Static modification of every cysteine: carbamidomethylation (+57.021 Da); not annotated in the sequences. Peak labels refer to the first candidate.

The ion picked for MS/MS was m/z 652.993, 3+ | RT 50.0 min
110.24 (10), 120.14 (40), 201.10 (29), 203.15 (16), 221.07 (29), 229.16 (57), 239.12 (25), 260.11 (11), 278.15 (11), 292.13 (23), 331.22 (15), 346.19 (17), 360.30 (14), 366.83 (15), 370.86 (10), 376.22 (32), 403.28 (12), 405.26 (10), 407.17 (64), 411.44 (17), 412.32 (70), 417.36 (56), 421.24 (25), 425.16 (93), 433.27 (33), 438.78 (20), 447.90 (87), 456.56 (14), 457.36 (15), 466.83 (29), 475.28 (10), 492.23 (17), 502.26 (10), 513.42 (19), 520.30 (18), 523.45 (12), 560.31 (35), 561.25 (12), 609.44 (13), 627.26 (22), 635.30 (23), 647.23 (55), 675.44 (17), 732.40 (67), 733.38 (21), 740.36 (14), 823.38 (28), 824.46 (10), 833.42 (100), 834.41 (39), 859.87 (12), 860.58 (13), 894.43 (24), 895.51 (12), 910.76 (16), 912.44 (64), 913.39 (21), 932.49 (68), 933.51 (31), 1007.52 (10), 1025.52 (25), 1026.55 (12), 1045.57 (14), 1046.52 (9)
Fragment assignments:
- y(3), 360.30
- y(5), 560.31
- y(6), 675.44
- y(7), 732.40
- y(7)^2, 366.83
- y(8), 833.42
- y(8)^2, 417.36
- y(9), 932.49
- y(9)^2, 466.83
- y(10), 1045.57
- y(10)^2, 523.45
- y(12)^2, 609.44
- y(17)^2, 859.87
- y(18)^2, 910.76
- b(2), 239.12
- b(2)^2, 120.14
- b(6), 627.26
- b(7), 740.36
- b(7)^2, 370.86
- b(8)^2, 421.24
- b(9), 912.44
- b(10), 1025.52
- b(10)^2, 513.42
- b(2)-H2O, 221.07
- b(3)-H2O, 278.15
- b(8)-H2O, 823.38
- b(9)-H2O, 894.43
- b(9)-H2O^2, 447.90
- b(10)-H2O, 1007.52
- precursor-H2O^3, 647.23
- y(5)+i, 561.25
- y(7)+i, 733.38
- b(8)-H2O+i, 824.46
- y(8)+i, 834.41
- b(9)-H2O+i, 895.51
- b(9)+i, 913.39
- y(9)+i, 933.51
- b(10)+i, 1026.55
- y(10)+i, 1046.52
Proposed peptides: {"HTGN[+0.9840]SELTAIVTGDAEKGR": "very likely, 95%"}
Mods: deamidation on N4
Elemental formula: C80H133N25O32
Monoisotopic mass: 1955.9548 Da
Bonds covered: 12 of 18
Precursor neutral mass: 1955.957 Da

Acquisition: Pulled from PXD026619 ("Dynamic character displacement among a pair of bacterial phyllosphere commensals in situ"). The study covers Rhizobium sp. Leaf68 and Sphingomonas sp. Leaf257. Digested with trypsin. The peptide ions were fragmented by HCD; the mass spectrometer was Orbitrap Fusion. Fragments were measured at unit resolution, so match them within 0.5 m/z.